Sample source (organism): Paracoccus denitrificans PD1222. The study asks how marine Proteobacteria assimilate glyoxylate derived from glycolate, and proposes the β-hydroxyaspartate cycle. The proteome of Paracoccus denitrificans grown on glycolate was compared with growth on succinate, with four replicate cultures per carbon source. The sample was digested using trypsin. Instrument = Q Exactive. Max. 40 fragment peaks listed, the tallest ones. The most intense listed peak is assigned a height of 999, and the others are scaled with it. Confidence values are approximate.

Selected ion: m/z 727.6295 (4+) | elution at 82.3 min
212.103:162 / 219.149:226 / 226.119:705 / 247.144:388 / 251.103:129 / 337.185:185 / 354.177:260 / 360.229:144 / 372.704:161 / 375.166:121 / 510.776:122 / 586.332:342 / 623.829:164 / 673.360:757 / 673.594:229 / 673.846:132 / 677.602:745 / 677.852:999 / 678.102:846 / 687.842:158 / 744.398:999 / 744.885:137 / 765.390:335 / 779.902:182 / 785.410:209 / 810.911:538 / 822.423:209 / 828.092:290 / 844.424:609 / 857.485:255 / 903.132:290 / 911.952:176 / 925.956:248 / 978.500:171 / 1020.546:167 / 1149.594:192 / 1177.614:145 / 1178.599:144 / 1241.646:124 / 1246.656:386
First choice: SIPQQGGGPIERPEQLAEYLASGEKPR (confidence 0.90)
Modifications: none; Molecular formula: C126H203N37O42; Explained intensity: 70%; Cleavages seen: 11 of 26; Source protein: Glutamate--cysteine ligase (Pden_2845, A1B5Y5); Location: 2-28; Species: Paracoccus denitrificans; Residues whose order the peaks leave open: S1-I2, P3-Q4, G6-P9, I10-R12, P13-A17, G23-R27
Peak annotations:
y(25)++++ 13C 677.852
y(7) 744.398
y(25)++++ 13C2 678.102
y(6) 673.360
y(25)++++ 677.602
internal PQ 226.119
y(15)++ 844.424
y(5) 586.332
y(25)+++ 903.132
y(23)+++ 828.092
internal PQQ 354.177
y(8) 857.485
y(22)+++ 785.410
b(9) 822.423
y(10) 1149.594
y(6)++ 337.185
y(17)-NH3++ 978.500
y(9) 1020.546
internal GGP 212.103
y(7)++ 372.704
y(22)++ 1177.614
y(23)++ 1241.646
y(9)++ 510.776